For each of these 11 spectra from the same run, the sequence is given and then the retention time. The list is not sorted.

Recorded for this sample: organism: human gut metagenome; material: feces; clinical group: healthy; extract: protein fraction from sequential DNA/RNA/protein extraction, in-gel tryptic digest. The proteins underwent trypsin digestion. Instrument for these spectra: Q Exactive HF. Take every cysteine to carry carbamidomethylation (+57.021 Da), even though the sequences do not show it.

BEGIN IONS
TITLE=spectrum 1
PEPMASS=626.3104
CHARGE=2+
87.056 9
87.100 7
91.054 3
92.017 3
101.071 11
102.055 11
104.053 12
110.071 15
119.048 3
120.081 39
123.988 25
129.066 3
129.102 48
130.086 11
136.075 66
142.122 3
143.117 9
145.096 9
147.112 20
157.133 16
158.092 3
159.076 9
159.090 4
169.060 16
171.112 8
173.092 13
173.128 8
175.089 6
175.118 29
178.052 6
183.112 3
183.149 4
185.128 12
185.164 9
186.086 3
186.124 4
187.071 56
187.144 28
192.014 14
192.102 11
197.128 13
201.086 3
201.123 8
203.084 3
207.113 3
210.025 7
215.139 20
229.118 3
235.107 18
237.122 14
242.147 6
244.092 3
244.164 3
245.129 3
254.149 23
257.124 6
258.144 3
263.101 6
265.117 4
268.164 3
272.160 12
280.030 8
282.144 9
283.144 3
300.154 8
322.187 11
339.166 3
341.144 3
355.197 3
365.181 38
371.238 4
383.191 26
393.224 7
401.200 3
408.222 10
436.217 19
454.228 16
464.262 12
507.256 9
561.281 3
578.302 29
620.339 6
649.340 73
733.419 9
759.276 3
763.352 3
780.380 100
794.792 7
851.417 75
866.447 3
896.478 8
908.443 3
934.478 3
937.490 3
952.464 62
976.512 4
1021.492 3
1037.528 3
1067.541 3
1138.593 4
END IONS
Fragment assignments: y1 +R 175.118; y2 +F 322.187; y3 +A 393.224; y4 +A 464.262; y5 +N 578.302; y6 +A 649.340; y7 +M 780.380; y8 +A 851.417; y9 +T 952.464; b2 +EG 187.071; b3 +L 300.154; b4 +T 401.200; y1-NH3 158.092; y5-NH3 561.281; y7-NH3 763.352; b2-H2O 169.060; b3-H2O 282.144; b4-H2O 383.191; b5-H2O 454.228; a1 102.055; a2 159.076; a3 272.160; internal GL-CO 143.117; internal TA-CO 145.096; internal GL 171.112; internal TA 173.092; internal AM-CO 175.089; internal AN 186.086; internal LT-CO 187.144; internal LT-H2O 197.128; internal AM 203.084; internal LT 215.139; internal ANA 257.124; immonium N 87.056; immonium M 104.053; immonium F 120.081
Assignment: EGLTAMANAAFR, 0.99
RT (min): 61.8

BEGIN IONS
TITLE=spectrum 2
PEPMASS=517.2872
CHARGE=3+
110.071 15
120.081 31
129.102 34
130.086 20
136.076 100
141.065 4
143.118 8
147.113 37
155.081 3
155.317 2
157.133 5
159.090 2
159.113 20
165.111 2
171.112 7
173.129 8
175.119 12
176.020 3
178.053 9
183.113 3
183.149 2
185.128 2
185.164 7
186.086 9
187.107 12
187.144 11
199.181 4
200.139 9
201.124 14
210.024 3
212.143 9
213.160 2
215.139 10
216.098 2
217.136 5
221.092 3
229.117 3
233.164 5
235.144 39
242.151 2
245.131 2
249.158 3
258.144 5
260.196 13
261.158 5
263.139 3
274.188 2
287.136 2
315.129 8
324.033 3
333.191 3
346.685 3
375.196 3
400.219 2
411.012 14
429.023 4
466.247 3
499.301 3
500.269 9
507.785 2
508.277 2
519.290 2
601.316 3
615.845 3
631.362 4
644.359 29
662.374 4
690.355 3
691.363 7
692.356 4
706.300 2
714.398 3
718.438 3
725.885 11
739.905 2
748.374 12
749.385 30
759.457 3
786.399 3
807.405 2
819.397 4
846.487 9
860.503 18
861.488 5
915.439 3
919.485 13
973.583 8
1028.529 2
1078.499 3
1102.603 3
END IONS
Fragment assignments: y1 +K 147.113; y2 +L 260.196; y3 2+ +I 187.144; y5 +EE 631.362; y6 +K 759.457; y7 +T 860.503; y8 +L 973.583; y11 2+ +GAE 615.845; y12 2+ +G 644.359; y13 2+ +Y 725.885; b2 +VY 263.139; b7 690.355; b9 +TK 919.485; y1-H2O 129.102; y1-NH3 130.086; b2-H2O 245.131; a2 235.144; internal GGA 186.086; internal LT 215.139; internal YG 221.092; internal KE 258.144; internal GGAE 315.129; internal KEEI 500.269; immonium Y 136.076
Assignment: VYGGAELTKEEILK, 0.99
RT (min): 48.0

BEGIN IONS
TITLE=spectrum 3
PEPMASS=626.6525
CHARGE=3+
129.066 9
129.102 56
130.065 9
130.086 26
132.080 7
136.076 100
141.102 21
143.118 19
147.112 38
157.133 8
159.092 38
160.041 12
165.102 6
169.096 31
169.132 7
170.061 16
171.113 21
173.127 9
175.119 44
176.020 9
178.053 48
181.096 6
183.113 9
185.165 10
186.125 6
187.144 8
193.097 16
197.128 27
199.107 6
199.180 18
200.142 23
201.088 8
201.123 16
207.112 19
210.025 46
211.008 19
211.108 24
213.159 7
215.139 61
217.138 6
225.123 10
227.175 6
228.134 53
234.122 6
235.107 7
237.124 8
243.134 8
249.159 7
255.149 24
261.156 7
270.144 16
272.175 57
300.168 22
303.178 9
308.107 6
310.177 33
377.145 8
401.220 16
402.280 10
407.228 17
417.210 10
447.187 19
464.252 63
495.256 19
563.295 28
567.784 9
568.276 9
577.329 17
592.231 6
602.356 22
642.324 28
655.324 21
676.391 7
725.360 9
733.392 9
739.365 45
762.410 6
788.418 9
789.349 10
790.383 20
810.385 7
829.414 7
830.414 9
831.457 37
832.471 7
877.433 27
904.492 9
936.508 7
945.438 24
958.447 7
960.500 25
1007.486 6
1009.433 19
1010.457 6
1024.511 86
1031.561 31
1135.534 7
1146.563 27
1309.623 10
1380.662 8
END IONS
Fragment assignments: y1 +R 175.119; y3 +VK 402.280; y5 +AE 602.356; y7 +TQ 831.457; y8 +E 960.500; y9 +A 1031.561; y10 +D 1146.563; y11 +Y 1309.623; y11 2+ 655.324; y12 +A 1380.662; y13 2+ +P 739.365; b2 +WL 300.168; b3 +T 401.220; y7-H2O 2+ 407.228; a2 272.175; internal TPA 270.144; internal PAYD 447.187; immonium Y 136.076; immonium W 159.092
Assignment: WLTPAYDAETQAEVKR, 0.99
RT (min): 51.3

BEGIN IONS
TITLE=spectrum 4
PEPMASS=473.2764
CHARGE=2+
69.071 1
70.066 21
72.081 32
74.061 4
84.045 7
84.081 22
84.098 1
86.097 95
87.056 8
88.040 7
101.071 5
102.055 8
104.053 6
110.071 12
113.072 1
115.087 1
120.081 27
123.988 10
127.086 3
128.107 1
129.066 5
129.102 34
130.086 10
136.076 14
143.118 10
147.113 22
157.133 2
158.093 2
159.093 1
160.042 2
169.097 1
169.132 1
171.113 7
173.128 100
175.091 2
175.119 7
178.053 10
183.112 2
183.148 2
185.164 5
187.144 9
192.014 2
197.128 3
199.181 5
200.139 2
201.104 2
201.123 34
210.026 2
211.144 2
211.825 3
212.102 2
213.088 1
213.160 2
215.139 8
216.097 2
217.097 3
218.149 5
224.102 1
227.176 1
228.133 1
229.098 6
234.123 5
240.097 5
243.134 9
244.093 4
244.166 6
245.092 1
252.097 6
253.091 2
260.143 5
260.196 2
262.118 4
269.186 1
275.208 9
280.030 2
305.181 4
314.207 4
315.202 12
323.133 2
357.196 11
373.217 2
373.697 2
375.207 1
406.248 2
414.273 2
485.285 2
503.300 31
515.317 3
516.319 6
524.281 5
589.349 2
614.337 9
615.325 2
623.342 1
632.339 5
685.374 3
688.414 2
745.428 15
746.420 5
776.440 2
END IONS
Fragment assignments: y1 +K 147.113; y2 +K 275.208; y3 +M 406.248; y4 +P 503.300; y5 +E 632.339; y6 +L 745.428; y6 2+ 373.217; b2 +SL 201.123; b3 +L 314.207; y1-H2O 129.102; y1-NH3 130.086; y5-H2O 614.337; b2-H2O 183.112; a2 173.128; internal LL-CO 199.181; internal LE-CO 215.139; internal LL 227.176; internal LE 243.134; internal MK 260.143; internal PMK 357.196; immonium P 70.066; immonium E-H2O 84.045; immonium K-NH3 84.081; immonium L/I 86.097; immonium E 102.055; immonium M 104.053
Assignment: SLLEPMKK, 0.99
RT (min): 27.8

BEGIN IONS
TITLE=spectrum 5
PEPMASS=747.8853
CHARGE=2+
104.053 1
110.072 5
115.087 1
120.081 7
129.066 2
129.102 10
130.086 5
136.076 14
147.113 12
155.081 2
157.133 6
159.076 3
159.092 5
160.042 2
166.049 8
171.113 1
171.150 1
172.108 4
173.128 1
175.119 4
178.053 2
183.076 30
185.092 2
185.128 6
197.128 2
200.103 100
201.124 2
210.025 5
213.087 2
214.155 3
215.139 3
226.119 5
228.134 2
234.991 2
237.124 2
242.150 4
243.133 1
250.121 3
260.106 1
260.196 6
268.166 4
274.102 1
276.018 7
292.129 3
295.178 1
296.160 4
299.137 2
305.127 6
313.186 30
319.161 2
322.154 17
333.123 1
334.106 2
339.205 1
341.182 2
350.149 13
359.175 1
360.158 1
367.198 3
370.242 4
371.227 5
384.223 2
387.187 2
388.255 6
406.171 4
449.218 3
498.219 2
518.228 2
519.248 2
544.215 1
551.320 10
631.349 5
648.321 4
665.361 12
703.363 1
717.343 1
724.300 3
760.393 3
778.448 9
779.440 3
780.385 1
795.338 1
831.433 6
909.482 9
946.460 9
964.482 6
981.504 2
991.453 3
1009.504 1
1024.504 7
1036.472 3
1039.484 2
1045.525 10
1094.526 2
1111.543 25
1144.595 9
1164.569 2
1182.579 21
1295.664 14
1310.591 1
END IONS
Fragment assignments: y1 +K 147.113; y2 +I 260.196; y3 +Q 388.255; y4 +Y 551.320; y5 +N 665.361; y6 +L 778.448; y7 +M 909.482; y8 +D 1024.504; y9 +S 1111.543; y10 +A 1182.579; y11 +L 1295.664; b2 +AQ 200.103; b3 +L 313.186; b4 +A 384.223; y1-H2O 129.102; y1-NH3 130.086; y3-H2O 370.242; y3-NH3 371.227; y9-NH3 1094.526; y10-H2O 1164.569; y12-H2O 2+ 703.363; b2-NH3 183.076; b3-H2O 295.178; b3-NH3 296.160; b4-NH3 367.198; a2 172.108; internal LA-CO 157.133; internal AS 159.076; internal LA 185.128; internal QL-CO 214.155; internal LN 228.134; internal QL 242.150; internal ASD 274.102; internal YQ 292.129; internal SDM 334.106; internal MLN 359.175; internal DML 360.158; internal LASD 387.187; internal NYQ 406.171; immonium M 104.053; immonium Y 136.076
Assignment: AQLASDMLNYQIK, 0.99
RT (min): 64.1

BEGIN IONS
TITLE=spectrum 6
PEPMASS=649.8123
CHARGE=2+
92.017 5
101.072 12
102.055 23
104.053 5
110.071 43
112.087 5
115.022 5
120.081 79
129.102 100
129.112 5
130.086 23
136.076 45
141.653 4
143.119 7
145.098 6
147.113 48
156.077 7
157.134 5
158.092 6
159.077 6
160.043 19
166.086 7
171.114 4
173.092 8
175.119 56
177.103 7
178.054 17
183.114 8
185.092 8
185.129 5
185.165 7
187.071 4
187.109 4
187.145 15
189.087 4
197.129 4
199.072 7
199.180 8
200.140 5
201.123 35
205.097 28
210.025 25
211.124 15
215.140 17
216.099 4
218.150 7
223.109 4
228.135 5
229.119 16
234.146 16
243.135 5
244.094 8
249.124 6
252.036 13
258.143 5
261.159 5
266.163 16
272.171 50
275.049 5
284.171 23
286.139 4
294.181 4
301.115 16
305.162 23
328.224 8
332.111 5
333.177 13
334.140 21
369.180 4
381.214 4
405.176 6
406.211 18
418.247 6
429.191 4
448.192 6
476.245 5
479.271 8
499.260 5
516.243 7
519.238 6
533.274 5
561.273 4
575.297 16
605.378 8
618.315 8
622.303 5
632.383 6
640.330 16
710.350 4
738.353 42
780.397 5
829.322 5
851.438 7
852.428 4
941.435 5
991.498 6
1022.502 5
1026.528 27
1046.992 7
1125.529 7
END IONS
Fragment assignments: y1 +K 147.113; y2 +H 284.171; y4 +YQ 575.297; y5 +Y 738.353; y6 +I 851.438; b2 +FG 205.097; b3 +E 334.140; b5 +NI 561.273; y1-H2O 129.102; y1-NH3 130.086; y2-H2O 266.163; a2 177.103; a5 533.274; internal GEN 301.115; internal YQH 429.191; immonium Q 101.072; immonium E 102.055; immonium H 110.071; immonium F 120.081; immonium Y 136.076
Assignment: FGENIYYQHK, 0.99
RT (min): 34.5

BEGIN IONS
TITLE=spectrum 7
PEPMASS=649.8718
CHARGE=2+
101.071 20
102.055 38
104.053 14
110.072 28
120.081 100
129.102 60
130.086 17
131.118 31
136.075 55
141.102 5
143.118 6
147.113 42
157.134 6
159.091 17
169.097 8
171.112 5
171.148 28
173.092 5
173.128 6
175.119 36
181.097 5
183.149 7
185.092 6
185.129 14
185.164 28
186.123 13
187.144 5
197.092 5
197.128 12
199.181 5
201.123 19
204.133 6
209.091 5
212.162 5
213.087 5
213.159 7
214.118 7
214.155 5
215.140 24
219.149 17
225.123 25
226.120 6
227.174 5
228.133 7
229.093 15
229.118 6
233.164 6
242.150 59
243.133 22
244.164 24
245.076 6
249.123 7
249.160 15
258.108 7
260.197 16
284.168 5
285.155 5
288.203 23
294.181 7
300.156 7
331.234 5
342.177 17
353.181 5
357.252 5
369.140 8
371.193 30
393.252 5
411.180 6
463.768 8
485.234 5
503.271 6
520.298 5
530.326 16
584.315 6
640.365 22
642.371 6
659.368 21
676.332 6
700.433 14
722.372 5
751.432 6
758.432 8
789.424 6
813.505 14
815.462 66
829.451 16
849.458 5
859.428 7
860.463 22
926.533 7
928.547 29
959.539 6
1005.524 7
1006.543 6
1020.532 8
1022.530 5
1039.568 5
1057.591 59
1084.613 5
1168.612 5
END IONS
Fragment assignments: y1 +R 175.119; y2 +I 288.203; y4 +LE 530.326; y5 +E 659.368; y6 +V 758.432; y7 +G 815.462; y8 +L 928.547; y9 +E 1057.591; b2 +LQ 242.150; b3 +E 371.193; b6 +LGV 640.365; y9-H2O 1039.568; y9-H2O 2+ 520.298; y10-NH3 1168.612; y10-H2O 2+ 584.315; b2-NH3 225.123; b3-H2O 353.181; a2 214.155; internal ELG 300.156; immonium Q 101.071; immonium E 102.055
Assignment: LQELGVELEIR, 0.99
RT (min): 70.5

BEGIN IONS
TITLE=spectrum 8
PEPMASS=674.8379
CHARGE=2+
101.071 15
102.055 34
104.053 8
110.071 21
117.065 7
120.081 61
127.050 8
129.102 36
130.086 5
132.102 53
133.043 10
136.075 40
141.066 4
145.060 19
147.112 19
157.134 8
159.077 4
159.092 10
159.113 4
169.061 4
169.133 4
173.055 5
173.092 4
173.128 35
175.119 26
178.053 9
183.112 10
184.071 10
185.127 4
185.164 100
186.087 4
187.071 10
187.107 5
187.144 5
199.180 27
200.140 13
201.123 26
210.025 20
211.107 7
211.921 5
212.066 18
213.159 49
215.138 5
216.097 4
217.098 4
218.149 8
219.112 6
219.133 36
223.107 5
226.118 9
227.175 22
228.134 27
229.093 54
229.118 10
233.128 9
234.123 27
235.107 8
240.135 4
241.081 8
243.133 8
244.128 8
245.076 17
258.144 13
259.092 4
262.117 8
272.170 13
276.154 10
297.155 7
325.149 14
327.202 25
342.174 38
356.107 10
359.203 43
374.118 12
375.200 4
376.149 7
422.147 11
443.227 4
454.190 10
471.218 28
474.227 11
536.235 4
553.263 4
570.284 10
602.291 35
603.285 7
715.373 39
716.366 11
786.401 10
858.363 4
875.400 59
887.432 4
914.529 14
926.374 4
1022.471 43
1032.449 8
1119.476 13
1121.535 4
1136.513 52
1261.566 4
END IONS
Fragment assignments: y1 +R 175.119; y2 +P 272.170; y3 +S 359.203; y4 +D 474.227; y5 +Q 602.291; y6 +I 715.373; y7 +C 875.400; y8 +F 1022.471; y9 +N 1136.513; b2 +VL 213.159; b3 +N 327.202; y3-NH3 342.174; a2 185.164; internal LNF 375.200; internal NFC 422.147; immonium Q 101.071; immonium F 120.081; immonium C(cam) 133.043
Assignment: VLNFCIQDSPR, 0.99
RT (min): 57.6

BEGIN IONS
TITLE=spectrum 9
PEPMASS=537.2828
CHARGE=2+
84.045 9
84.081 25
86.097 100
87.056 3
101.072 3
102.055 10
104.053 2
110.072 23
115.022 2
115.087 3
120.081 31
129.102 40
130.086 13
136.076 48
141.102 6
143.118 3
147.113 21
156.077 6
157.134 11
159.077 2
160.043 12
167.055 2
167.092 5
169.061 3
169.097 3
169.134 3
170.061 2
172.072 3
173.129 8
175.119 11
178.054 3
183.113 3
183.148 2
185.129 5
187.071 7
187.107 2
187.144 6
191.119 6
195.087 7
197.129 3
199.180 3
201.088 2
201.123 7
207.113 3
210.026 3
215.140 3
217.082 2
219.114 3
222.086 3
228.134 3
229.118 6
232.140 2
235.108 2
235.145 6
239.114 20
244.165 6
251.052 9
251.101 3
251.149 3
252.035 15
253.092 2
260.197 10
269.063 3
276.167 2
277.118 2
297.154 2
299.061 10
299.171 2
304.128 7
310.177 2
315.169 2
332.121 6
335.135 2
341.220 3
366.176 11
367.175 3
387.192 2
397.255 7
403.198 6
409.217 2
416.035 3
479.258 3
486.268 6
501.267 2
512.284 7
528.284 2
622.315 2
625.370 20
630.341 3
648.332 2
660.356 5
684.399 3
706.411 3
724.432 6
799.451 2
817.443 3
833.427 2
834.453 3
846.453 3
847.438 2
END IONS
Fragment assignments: y1 +K 147.113; y2 +I 260.197; y3 +H 397.255; y4 +D 512.284; y5 +L 625.370; y6 +V 724.432; b2 +EG 187.071; y1-H2O 129.102; y1-NH3 130.086; b2-H2O 169.061; b3-H2O 332.121; a1 102.055; a2 159.077; precursor-H2O 2+ 528.284; internal LDH 366.176; internal LDHI 479.258; immonium E-H2O 84.045; immonium K-NH3 84.081; immonium L/I 86.097; immonium H 110.072; immonium Y 136.076
Assignment: EGYVLDHIK, 0.99
RT (min): 36.2

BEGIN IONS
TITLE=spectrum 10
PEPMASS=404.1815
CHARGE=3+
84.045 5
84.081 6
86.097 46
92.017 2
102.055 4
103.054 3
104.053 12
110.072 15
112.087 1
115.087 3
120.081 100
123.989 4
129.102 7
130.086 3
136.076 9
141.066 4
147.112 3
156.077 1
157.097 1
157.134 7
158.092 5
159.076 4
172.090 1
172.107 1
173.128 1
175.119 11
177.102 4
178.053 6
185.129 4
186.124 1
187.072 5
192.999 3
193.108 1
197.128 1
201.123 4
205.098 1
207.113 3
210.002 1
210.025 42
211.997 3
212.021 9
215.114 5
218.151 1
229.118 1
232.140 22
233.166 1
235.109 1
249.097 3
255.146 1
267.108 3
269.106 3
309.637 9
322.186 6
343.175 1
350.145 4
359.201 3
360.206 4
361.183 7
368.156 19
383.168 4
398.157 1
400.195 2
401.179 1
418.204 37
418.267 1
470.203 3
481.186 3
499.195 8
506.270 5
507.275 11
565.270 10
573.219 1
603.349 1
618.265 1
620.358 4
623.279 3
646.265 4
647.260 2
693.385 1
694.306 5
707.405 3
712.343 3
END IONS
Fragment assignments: y1 +R 175.119; y2 +G 232.140; y3 +E 361.183; y4 +G 418.204; y5 +F 565.270; y6 +F 712.343; b3 +TEH 368.156; b4 +M 499.195; b5 +F 646.265; y1-NH3 158.092; y2-NH3 215.114; y3-H2O 343.175; y3-H2O 2+ 172.090; y4-H2O 400.195; y4-NH3 401.179; b3-H2O 350.145; b4-H2O 481.186; internal GE-CO 159.076; internal FG-CO 177.102; internal GE 187.072; internal FG 205.098; internal EH-H2O 249.097; internal EH 267.108; internal HM 269.106; immonium E-H2O 84.045; immonium E 102.055; immonium M 104.053; immonium H 110.072; immonium R-NH3 112.087; immonium F 120.081
Assignment: TEHMFFGEGR, 0.99
RT (min): 37.1

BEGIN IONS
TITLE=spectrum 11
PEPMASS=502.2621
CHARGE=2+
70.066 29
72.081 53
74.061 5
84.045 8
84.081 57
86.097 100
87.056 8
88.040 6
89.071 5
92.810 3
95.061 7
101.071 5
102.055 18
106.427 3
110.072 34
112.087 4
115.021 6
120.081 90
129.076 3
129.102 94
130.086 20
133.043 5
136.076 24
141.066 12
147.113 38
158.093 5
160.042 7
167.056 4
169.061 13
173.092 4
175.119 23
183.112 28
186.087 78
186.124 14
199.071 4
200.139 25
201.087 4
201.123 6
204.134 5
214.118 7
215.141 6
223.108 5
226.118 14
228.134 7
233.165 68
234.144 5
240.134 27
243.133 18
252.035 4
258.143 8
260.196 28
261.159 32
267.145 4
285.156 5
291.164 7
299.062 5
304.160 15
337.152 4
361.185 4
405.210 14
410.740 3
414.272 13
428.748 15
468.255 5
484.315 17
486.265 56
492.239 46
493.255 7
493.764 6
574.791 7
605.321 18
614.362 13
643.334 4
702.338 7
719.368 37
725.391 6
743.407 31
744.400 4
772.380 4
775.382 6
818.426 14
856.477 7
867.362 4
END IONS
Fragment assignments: y1 +K 147.113; y2 +S 234.144; y3 +G 291.164; y5 +GG 405.210; y6 +S 492.239; y7 +I 605.321; y8 +N 719.368; y9 +V 818.426; b2 +AN 186.087; b3 +V 285.156; y1-H2O 129.102; y1-NH3 130.086; y8-NH3 702.338; b2-NH3 169.061; b3-H2O 267.145; a2 158.093; precursor-H2O 2+ 493.255; internal ISG-H2O 240.134; internal ISG 258.143; immonium V 72.081; immonium K-NH3 84.081; immonium L/I 86.097; immonium N 87.056
Assignment: ANVNISGGGSK, 0.99
RT (min): 16.2